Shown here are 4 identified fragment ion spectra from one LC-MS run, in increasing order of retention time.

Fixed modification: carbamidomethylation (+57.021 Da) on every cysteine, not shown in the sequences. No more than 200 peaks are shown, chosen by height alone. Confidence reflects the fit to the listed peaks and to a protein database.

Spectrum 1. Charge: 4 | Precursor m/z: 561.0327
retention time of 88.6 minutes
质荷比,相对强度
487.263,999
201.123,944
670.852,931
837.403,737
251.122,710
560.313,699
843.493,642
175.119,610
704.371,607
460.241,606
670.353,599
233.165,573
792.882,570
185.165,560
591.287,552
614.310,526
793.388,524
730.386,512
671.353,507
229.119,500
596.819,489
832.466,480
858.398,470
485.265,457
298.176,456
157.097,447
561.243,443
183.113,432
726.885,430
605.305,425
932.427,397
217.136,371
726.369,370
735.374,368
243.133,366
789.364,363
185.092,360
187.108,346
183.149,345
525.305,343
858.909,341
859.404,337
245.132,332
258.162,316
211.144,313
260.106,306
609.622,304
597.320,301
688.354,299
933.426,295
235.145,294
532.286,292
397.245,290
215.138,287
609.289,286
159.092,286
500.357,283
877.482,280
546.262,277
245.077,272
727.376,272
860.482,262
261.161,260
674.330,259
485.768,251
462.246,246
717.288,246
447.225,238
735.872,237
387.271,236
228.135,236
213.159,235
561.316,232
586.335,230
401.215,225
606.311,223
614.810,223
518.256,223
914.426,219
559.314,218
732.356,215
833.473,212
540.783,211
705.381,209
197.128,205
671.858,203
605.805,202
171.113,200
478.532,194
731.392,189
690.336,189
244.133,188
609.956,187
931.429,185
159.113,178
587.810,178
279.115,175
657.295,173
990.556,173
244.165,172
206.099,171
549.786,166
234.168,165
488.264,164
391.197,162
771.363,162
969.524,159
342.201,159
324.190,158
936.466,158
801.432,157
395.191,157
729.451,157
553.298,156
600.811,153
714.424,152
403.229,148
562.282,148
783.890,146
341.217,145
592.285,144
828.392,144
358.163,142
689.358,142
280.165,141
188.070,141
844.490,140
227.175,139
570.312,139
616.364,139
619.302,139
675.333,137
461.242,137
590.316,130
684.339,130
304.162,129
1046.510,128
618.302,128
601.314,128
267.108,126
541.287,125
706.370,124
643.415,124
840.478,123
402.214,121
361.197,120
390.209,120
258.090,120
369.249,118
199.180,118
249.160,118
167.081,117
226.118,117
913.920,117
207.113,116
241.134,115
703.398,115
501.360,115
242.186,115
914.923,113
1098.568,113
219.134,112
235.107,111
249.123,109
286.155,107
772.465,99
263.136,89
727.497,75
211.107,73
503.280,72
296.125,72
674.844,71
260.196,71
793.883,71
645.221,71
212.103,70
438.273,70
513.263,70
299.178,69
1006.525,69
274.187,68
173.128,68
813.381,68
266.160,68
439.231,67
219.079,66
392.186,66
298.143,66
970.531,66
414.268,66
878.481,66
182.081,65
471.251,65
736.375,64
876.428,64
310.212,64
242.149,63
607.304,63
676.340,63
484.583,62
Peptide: SPLVQMDELEEHKIETWR isolated at M+1
Estimated confidence: 99%
Modifications: none | Explained intensity: 31% | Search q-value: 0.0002 | Species: Nematostella vectensis | Measured neutral mass: 2240.102 Da (M+1 peak) | Order taken from the database: S1-P2
Ion assignments: 157.097 (a2); 159.092 (W immonium); 167.081 (b2-H2O); 175.119 (y1); 185.092 (b2); 280.165 (b3-H2O); 298.176 (b3); 299.178 (b3 isotope); 310.212 (PLV internal); 341.217 (LVQ internal); 358.163 (DEL internal); 361.197 (y2); 369.249 (a4); 397.245 (b4); 438.273 (PLVQ internal); 462.246 (y3); 485.265 (y7++); 485.768 (y7++ isotope); 525.305 (b5); 540.783 (y8-H2O++); 541.287 (y8-H2O++ isotope); 549.786 (y8++); 591.287 (y4); 592.285 (y4 isotope); 605.305 (y9-H2O++); 605.805 (y9-H2O++ isotope); 606.311 (y9-H2O++ 2nd isotope); 614.310 (y9++); 614.810 (y9++ isotope); 670.852 (y10++); 671.353 (y10++ isotope); 671.858 (y10++ 2nd isotope); 684.339 (PLVQMD internal); 704.371 (y5); 705.381 (y5 isotope); 726.369 (y11-H2O++); 735.374 (y11++); 735.872 (y11++ isotope); 736.375 (y11++ 2nd isotope); 771.363 (b7); 783.890 (y12-H2O++); 792.882 (y12++); 793.388 (y12++ isotope); 793.883 (y12++ 2nd isotope); 832.466 (y6); 833.473 (y6 isotope); 858.398 (y13++); 913.920 (y14-NH3++); 914.426 (y14-NH3++ isotope); 914.923 (y14-NH3++ 2nd isotope); 969.524 (y7); 970.531 (y7 isotope); 1098.568 (y8)

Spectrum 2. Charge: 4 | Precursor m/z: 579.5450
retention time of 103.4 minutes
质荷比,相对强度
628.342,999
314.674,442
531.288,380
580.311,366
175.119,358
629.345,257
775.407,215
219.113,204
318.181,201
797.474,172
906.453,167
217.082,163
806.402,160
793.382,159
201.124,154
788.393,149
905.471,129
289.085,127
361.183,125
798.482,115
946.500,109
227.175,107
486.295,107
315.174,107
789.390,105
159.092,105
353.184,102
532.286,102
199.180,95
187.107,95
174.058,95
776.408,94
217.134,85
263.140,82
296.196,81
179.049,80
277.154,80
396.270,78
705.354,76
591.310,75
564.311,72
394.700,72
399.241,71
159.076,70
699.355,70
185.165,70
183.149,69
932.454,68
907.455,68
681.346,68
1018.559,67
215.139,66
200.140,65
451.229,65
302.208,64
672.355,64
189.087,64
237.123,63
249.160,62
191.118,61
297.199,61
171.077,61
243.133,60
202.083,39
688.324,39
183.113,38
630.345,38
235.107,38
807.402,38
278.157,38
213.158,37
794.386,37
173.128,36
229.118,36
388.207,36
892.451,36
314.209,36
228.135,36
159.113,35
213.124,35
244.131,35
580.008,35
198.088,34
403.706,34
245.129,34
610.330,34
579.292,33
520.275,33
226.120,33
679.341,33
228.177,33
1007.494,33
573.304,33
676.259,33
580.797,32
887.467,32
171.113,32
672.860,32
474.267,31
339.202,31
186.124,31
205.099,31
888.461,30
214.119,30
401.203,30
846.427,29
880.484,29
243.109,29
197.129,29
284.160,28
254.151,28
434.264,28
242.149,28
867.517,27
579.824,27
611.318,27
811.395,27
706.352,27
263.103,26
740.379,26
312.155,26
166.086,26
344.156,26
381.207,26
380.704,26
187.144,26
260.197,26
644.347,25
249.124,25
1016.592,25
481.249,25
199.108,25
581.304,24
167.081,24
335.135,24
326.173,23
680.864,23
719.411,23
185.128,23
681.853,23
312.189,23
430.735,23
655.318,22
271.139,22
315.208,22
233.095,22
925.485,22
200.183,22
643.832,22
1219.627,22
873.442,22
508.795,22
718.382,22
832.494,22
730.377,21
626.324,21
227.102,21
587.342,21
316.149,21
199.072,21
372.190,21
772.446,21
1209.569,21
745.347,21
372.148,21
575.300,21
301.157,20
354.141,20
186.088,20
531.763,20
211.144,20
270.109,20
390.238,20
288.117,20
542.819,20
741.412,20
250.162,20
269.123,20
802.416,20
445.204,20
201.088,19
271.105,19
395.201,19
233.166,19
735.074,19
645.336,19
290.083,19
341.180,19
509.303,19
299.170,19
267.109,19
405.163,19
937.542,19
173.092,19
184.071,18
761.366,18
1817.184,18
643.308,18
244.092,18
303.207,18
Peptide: KDLYANTVLSGGSTMFPGIADR isolated at M+2
Estimated confidence: 99%
Modifications: none | Explained intensity: 49% | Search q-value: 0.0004 | Species: Nematostella vectensis | Measured neutral mass: 2314.151 Da (M+2 peak) | Order taken from the database: K1-D2, L3-Y4, S10-G12, A20-D21
Ion assignments: 171.077 (ST-H2O internal); 171.113 (GI internal); 173.128 (TV-CO internal); 175.119 (y1); 183.113 (TV-H2O internal); 184.071 (SGG-H2O internal); 185.128 (IA internal); 185.165 (VL-CO internal); 186.088 (AN internal); 189.087 (ST internal); 201.124 (TV internal); 202.083 (SGG internal); 205.099 (TM-CO internal); 213.158 (VL internal); 217.134 (FP-CO internal); 226.120 (b2-H2O); 227.102 (b2-NH3); 229.118 (DL internal); 233.095 (TM internal); 235.107 (YA internal); 242.149 (GIA internal); 244.131 (b2); 245.129 (FP internal); 249.160 (LY-CO internal); 250.162 (LY-CO internal isotope); 277.154 (LY internal); 296.196 (TVL-H2O internal); 314.209 (TVL internal); 314.674 (y6++); 315.174 (y6++ isotope); 339.202 (b3-H2O); 344.156 (y3-NH3); 353.184 (b6++); 361.183 (y3); 388.207 (y7++); 394.700 (b7-H2O++); 395.201 (b7-H2O++ isotope); 403.706 (b7++); 474.267 (y4); 520.275 (b4); 531.288 (y5); 573.304 (b5-H2O); 591.310 (b5); 610.330 (b12++); 611.318 (y6-NH3); 628.342 (y6); 629.345 (y6 isotope); 630.345 (y6 2nd isotope); 688.324 (b6-NH3); 705.354 (b6); 706.352 (b6 isotope); 761.366 (b15-NH3++); 775.407 (y7); 776.408 (y7 isotope); 788.393 (b7-H2O); 789.390 (b7-H2O isotope); 806.402 (b7); 807.402 (b7 isotope); 887.467 (b8-H2O); 905.471 (b8); 906.453 (y8); 907.455 (y8 isotope); 1007.494 (y9); 1018.559 (b9); 1219.627 (b12)

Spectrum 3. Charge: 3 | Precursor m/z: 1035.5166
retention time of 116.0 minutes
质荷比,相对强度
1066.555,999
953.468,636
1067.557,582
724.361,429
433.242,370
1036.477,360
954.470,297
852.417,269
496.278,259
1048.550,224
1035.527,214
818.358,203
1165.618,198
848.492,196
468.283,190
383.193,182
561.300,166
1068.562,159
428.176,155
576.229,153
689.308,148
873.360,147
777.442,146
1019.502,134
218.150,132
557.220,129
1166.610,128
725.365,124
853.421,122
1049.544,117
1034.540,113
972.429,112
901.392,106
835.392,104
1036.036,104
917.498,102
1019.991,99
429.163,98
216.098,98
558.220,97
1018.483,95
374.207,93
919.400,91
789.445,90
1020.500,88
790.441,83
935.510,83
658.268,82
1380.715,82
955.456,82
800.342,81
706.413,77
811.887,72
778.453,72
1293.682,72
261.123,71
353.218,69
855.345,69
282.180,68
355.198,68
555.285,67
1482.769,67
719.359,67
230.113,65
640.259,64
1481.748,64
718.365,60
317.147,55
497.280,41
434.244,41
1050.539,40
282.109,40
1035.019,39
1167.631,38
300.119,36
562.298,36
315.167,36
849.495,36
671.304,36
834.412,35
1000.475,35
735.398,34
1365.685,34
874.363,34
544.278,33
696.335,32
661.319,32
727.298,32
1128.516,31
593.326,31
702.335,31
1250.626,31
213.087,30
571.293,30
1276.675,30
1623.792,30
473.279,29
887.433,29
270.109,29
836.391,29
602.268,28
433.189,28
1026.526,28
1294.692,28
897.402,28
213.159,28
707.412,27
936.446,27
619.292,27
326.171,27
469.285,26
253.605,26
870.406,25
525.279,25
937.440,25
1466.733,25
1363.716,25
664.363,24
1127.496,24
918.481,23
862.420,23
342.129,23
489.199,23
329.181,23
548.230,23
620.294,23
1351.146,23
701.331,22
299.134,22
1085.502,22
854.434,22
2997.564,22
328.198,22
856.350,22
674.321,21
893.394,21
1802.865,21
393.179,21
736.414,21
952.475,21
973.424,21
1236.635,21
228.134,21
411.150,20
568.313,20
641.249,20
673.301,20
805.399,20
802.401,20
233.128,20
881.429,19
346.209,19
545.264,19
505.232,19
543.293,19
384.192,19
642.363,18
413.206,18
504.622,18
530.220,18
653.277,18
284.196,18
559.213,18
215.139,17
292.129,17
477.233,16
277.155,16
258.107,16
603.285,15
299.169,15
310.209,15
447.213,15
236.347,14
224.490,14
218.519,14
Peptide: LPDGLPLAASMPSDQETSQVLTQYQSQAK isolated at M+1
Estimated confidence: 99%
Modifications: none | Explained intensity: 62% | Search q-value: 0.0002 | Species: Nematostella vectensis | Measured neutral mass: 3103.528 Da (M+1 peak) | Order taken from the database: L1-D3, P12-S13, Q15-E16, V20-L21, A28-K29
Ion assignments: 213.087 (PD internal); 213.159 (VL internal); 215.139 (LT internal); 216.098 (SQ internal); 218.150 (y2); 228.134 (QV internal); 230.113 (TQ internal); 258.107 (QE internal); 270.109 (PDG internal); 282.109 (PSD-H2O internal); 282.180 (PLA internal); 292.129 (QY internal); 299.134 (TSQ-H2O internal); 300.119 (PSD internal); 315.167 (SQV internal); 317.147 (TSQ internal); 326.171 (b3); 328.198 (y3-H2O); 329.181 (y3-NH3); 346.209 (y3); 353.218 (PLAA internal); 355.198 (a4); 383.193 (b4); 393.179 (TQY internal); 428.176 (PSDQ internal); 433.242 (y4); 434.244 (y4 isotope); 468.283 (a5); 469.285 (a5 isotope); 477.233 (y8++); 496.278 (b5); 497.280 (b5 isotope); 543.293 (y5-H2O); 544.278 (y5-NH3); 557.220 (PSDQE internal); 558.220 (PSDQE internal isotope); 561.300 (y5); 562.298 (y5 isotope); 571.293 (PLAASM internal); 593.326 (b6); 658.268 (PSDQET internal); 706.413 (b7); 707.412 (b7 isotope); 724.361 (y6); 725.365 (y6 isotope); 777.442 (b8); 834.412 (y7-H2O); 835.392 (y7-NH3); 836.391 (y7-NH3 isotope); 848.492 (b9); 849.495 (b9 isotope); 852.417 (y7); 853.421 (y7 isotope); 917.498 (b10-H2O); 935.510 (b10); 936.446 (y8-NH3); 953.468 (y8); 954.470 (y8 isotope); 1019.502 (y18++); 1048.550 (b11-H2O); 1066.555 (b11); 1067.557 (b11 isotope); 1068.562 (b11 2nd isotope); 1128.516 (y20++); 1165.618 (y10); 1250.626 (b13); 1276.675 (y11-NH3); 1293.682 (y11); 1294.692 (y11 isotope); 1365.685 (b14); 1380.715 (y12); 1481.748 (y13)

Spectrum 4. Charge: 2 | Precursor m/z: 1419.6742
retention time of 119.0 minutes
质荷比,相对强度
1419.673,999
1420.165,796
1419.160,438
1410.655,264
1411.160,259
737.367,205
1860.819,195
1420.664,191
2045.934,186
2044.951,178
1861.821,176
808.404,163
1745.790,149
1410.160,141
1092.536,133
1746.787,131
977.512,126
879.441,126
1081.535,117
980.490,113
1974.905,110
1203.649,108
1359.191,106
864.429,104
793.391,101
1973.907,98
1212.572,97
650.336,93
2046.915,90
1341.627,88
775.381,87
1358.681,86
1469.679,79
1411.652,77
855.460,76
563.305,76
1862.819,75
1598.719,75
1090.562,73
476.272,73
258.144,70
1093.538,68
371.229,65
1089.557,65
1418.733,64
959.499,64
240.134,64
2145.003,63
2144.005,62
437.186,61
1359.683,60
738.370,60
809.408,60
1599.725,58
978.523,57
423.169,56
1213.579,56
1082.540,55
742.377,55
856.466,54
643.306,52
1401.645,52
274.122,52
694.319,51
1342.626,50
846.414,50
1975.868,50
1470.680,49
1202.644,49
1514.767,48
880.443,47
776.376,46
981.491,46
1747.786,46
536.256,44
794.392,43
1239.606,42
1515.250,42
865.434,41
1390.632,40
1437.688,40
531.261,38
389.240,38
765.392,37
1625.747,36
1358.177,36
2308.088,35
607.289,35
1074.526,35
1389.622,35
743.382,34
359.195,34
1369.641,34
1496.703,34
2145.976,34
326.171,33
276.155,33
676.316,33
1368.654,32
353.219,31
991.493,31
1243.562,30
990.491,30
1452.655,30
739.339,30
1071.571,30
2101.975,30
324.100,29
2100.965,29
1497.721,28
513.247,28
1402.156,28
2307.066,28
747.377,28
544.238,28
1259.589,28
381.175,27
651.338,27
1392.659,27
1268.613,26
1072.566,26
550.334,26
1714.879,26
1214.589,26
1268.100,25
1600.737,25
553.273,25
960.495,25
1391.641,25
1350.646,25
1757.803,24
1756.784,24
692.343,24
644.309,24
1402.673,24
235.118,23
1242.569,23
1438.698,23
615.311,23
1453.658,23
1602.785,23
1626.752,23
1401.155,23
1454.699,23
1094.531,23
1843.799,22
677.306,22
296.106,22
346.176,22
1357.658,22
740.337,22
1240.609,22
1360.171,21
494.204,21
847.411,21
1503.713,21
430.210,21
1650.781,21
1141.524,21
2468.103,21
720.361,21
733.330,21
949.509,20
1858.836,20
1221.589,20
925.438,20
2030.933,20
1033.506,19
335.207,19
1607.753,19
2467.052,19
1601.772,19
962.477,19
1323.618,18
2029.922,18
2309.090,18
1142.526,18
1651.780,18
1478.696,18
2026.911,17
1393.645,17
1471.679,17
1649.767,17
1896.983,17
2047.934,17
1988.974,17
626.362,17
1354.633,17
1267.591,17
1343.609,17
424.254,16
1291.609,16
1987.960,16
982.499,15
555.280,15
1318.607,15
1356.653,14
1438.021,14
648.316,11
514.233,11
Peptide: EKLCYVALDFEQEMTTAASSSSLEK isolated at M+1
Estimated confidence: 99%
Modifications: only the fixed ones | Explained intensity: 73% | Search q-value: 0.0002 | Species: Nematostella vectensis | Measured neutral mass: 2837.334 Da (M+1 peak) | Order taken from the database: E24-K25
Ion assignments: 240.134 (b2-H2O); 258.144 (b2); 274.122 (LC internal); 276.155 (y2); 296.106 (CY-CO internal); 324.100 (CY internal); 353.219 (b3-H2O); 371.229 (b3); 389.240 (y3); 423.169 (CYV internal); 437.186 (LCY internal); 476.272 (y4); 494.204 (CYVA internal); 513.247 (b4-H2O); 514.233 (b4-NH3); 531.261 (b4); 536.256 (LCYV internal); 563.305 (y5); 650.336 (y6); 651.338 (y6 isotope); 676.316 (b5-H2O); 694.319 (b5); 737.367 (y7); 738.370 (y7 isotope); 765.392 (a6); 775.381 (b6-H2O); 793.391 (b6); 794.392 (b6 isotope); 808.404 (y8); 809.408 (y8 isotope); 846.414 (b7-H2O); 847.411 (b7-H2O isotope); 864.429 (b7); 865.434 (b7 isotope); 879.441 (y9); 880.443 (y9 isotope); 959.499 (b8-H2O); 960.495 (b8-H2O isotope); 962.477 (y10-H2O); 977.512 (b8); 978.523 (b8 isotope); 980.490 (y10); 981.491 (y10 isotope); 982.499 (y10 2nd isotope); 1074.526 (b9-H2O); 1081.535 (y11); 1082.540 (y11 isotope); 1092.536 (b9); 1093.538 (b9 isotope); 1212.572 (y12); 1213.579 (y12 isotope); 1214.589 (y12 2nd isotope); 1221.589 (b10-H2O); 1239.606 (b10); 1240.609 (b10 isotope); 1323.618 (y13-H2O); 1341.627 (y13); 1342.626 (y13 isotope); 1350.646 (b11-H2O); 1354.633 (y24++); 1368.654 (b11); 1410.160 (precursor-H2O++); 1410.655 (precursor-H2O++ isotope); 1411.160 (precursor-H2O++ 2nd isotope); 1411.652 (precursor-H2O++ 3rd isotope); 1419.160 (precursor++); 1419.673 (precursor++ isotope); 1420.165 (precursor++ 2nd isotope); 1420.664 (precursor++ 3rd isotope); 1452.655 (y14-NH3); 1453.658 (y14-NH3 isotope); 1469.679 (y14); 1470.680 (y14 isotope); 1471.679 (y14 2nd isotope); 1478.696 (b12-H2O); 1496.703 (b12); 1598.719 (y15); 1599.725 (y15 isotope); 1600.737 (y15 2nd isotope); 1607.753 (b13-H2O); 1625.747 (b13); 1626.752 (b13 isotope); 1745.790 (y16); 1746.787 (y16 isotope); 1747.786 (y16 2nd isotope); 1756.784 (b14); 1843.799 (y17-NH3); 1860.819 (y17); 1861.821 (y17 isotope); 1862.819 (y17 2nd isotope); 1973.907 (y18); 1974.905 (y18 isotope); 2026.911 (y19-H2O); 2029.922 (b17); 2030.933 (b17 isotope); 2044.951 (y19); 2100.965 (b18); 2101.975 (b18 isotope); 2144.005 (y20); 2145.003 (y20 isotope); 2307.066 (y21); 2308.088 (y21 isotope); 2309.090 (y21 2nd isotope)

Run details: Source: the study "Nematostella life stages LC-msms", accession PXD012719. Species: Nematostella vectensis. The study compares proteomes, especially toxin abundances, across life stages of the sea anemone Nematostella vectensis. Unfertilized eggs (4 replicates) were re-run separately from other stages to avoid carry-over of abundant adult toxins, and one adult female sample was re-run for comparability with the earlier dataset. Eggs dejellied with cysteine; lysis in 8 M urea/ammonium bicarbonate, DTT/iodoacetamide, trypsin digestion, C18 StageTip desalting; nanoUHPLC 180-min gradient on 50 cm PepMap C18, Q Exactive Plus, data-dependent top-15 HCD. The proteins underwent trypsin digestion. Tandem mass spectra were obtained by HCD.